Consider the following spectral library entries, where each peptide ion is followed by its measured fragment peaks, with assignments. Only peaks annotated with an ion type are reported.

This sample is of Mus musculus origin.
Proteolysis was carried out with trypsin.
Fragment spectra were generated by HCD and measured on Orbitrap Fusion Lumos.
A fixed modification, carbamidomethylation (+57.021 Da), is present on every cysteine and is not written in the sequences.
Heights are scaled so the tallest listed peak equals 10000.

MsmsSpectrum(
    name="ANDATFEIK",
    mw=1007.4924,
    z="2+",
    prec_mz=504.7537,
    m_z=[129.1021,130.0863,147.1127,169.0616,186.0874,260.1962,284.0866,301.1133,378.1661,536.3120,637.3545,708.3939,823.4188],
    i=[2497,2392,8147,3480,4925,7726,2754,2731,1318,3307,8518,4878,10000],
    label=["y1-H2O","y1-NH3","y1","b2-NH3","b2","y2","b3-NH3","b3","int TFE","y4","y5","y6","y7"]
)
Est. probability: 99%